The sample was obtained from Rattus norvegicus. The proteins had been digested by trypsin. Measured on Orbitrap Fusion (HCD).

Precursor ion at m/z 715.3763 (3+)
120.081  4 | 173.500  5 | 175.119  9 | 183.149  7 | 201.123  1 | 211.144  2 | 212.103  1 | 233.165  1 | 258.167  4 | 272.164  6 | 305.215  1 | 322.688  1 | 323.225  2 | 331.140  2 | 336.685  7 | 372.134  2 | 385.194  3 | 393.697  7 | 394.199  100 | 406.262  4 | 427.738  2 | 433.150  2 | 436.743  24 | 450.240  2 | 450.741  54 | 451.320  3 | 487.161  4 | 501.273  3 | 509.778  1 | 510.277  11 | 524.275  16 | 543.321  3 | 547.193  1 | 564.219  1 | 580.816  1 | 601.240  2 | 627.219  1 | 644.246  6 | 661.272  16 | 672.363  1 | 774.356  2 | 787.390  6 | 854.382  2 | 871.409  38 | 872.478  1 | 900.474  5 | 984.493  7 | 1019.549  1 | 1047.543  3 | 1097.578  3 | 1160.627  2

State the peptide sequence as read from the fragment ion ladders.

For precursor m/z 715.3763 and charge 3+: neutral mass 2143.107 Da.

From a start of water plus a proton (19.018), the y ions read from the C-terminal end:
y1 175.119: +156.101 = R
y(n) 564.219: +389.100 = an unassigned stretch
y(n) 661.272: +97.053 = P
y(n) 774.356: +113.084 = L/I
y(n) 871.409: +97.053 = P
y(n) 984.493: +113.084 = L/I
y(n) 1097.578: +113.085 = L/I
End of the y ladder to MH+: 1046.54 = an unassigned stretch

The b ladder begins at 1.007 (a proton) and is read from the N-terminus:
b1 406.262: +405.255 = T with the terminal +304.21
b2 543.321: +137.059 = H
b3 672.363: +129.042 = E
b4 787.390: +115.027 = D
b5 900.474: +113.084 = L/I
b6 1047.543: +147.069 = F
b7 1160.627: +113.084 = L/I

Sequence with mass gaps: [+304.2071]-THEDLFLLPLP<389.100>R. L stands for leucine or isoleucine, which have the same mass.

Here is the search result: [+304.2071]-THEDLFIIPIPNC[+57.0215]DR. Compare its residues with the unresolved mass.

The gap of 389.100 is NC[+57.0215]D, calculated 389.101.
Total: 2143.106 Da calculated, 2143.107 Da from the precursor.

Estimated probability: 0.99
What each peak is:
- b4 2+, 394.20
- b5 2+, 450.74
- y7, 871.41
- b6 2+, 524.28
- y5, 661.27
- y1, 175.12
- b3 2+, 336.69
- internal IP-CO, 183.15
- y8, 984.49
- y5-NH3, 644.25
- b2 2+, 272.16
- b4, 787.39
- b5, 900.47
- immonium F, 120.08
- b1, 406.26
- internal PNC[+57.0215]D, 487.16
- y9, 1097.58
- b6, 1047.54
- b2, 543.32
- b4-H2O 2+, 385.19
- b7, 1160.63
- y6, 774.36
- internal IP, 211.14
- internal PNC[+57.0215], 372.13
- y7-NH3, 854.38
- y5 2+, 331.14
- y3-NH3, 433.15
- cleaved tag, 305.22
- internal PN, 212.10
- y4-NH3, 547.19
- a6, 1019.55
- a5, 872.48
- y4, 564.22
- b3, 672.36
- b7 2+, 580.82